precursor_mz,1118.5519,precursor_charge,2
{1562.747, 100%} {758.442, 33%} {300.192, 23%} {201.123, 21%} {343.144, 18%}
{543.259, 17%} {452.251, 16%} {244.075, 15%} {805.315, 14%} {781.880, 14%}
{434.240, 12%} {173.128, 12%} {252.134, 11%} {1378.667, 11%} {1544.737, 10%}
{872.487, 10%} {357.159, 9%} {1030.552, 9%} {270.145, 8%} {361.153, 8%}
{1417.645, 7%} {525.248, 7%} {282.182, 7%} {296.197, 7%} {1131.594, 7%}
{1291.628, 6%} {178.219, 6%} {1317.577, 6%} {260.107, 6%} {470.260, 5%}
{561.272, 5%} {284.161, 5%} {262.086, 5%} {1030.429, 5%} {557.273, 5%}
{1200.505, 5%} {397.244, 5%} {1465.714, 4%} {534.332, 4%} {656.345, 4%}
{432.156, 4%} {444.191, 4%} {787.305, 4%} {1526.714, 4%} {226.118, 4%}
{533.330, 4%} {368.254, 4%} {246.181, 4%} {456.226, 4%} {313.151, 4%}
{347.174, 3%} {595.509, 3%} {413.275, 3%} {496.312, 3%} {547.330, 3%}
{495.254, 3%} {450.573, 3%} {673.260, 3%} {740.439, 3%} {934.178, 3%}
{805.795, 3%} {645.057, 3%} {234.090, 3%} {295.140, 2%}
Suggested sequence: SIVC[+57.0215]TIPSSC[+57.0215]TGTNPQSTVVK
Estimated confidence: 99%
Modifications: carbamidomethylation on C4 and carbamidomethylation on C10; Chemical formula: C92H158N26O34S2; Calculated mass: 2235.0875 Da; Mass error: +0.8 ppm; Matched intensity: 66%; Taxon: Flavobacterium johnsoniae; Observed mass: 2235.089 Da; Order not fixed by the main ion series: S1-I2, C4-T5, G12-T13, P15-Q16, S17-V19, V20-K21
Explained peaks: a2+ = 173.128, b2+ = 201.123, PQ internal = 226.118, C[+57.0215]T-CO internal = 234.090, C[+57.0215]T-H2O internal = 244.075, y2+ = 246.181, VC[+57.0215] internal = 260.107, C[+57.0215]T internal = 262.086, b3-H2O+ = 282.182, TNP-H2O internal = 295.140, b3+ = 300.192, TNP internal = 313.151, VC[+57.0215]T-H2O internal = 343.144, VC[+57.0215]T internal = 361.153, PSSC[+57.0215] internal = 432.156, y5+ = 533.330, b5-H2O+ = 543.259, b5+ = 561.272, b6-H2O+ = 656.345, y7-H2O+ = 740.439, y7+ = 758.442, y15++ = 781.880, y8+ = 872.487, y10+ = 1030.552, y11+ = 1131.594, y12+ = 1291.628, y13+ = 1378.667, y14+ = 1465.714, y15-H2O+ = 1544.737, y15+ = 1562.747

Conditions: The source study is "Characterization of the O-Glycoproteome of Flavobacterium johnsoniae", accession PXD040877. Sample: Flavobacterium johnsoniae UW101. Experimental condition: strain: UW101; extract: SDS-PAGE gel bands, trypsin digest. For digestion, trypsin was used. Mass spectrometer: Orbitrap Fusion Lumos.